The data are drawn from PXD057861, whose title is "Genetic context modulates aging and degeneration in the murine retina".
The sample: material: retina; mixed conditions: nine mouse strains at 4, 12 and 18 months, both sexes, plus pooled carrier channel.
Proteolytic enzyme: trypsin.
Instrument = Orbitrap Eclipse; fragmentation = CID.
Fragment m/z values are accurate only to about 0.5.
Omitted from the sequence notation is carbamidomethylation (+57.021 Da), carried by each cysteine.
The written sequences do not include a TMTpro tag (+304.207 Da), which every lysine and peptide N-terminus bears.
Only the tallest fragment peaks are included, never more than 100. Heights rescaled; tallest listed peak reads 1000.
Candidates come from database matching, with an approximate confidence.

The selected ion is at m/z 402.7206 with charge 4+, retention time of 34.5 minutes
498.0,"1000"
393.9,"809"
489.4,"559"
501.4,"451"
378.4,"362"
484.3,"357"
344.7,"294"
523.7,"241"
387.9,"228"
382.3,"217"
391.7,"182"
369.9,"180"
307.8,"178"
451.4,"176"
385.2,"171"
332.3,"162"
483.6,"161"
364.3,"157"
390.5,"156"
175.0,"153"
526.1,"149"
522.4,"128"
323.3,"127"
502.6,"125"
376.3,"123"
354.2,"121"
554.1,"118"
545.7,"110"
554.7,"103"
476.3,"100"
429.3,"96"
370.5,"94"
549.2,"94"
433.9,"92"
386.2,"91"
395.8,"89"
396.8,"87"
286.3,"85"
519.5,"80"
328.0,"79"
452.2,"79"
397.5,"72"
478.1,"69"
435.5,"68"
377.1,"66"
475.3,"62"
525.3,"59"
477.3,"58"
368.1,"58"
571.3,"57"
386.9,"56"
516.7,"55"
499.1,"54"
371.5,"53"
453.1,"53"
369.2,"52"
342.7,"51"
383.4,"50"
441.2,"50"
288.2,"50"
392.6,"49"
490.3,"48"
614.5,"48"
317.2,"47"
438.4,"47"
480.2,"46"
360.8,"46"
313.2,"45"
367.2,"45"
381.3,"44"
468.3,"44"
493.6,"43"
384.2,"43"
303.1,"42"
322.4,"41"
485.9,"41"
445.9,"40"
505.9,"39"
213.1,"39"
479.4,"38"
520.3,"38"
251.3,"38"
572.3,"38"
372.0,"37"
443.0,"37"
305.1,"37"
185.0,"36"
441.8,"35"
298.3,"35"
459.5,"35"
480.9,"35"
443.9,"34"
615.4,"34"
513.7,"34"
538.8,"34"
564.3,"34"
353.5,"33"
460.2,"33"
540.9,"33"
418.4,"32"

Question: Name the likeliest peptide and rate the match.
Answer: GNHEDHLVNLR
Confidence: 0.85

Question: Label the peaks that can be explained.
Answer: 175.0: y1, 288.2: y2, 501.4: y4, 614.5: y5, 376.3: y6^2, 433.9: y7^2, 378.4: y9^3, 476.3: b2, 429.3: b5^2, 498.0: b6^2, 484.3: y4-NH3, 502.6: y4+i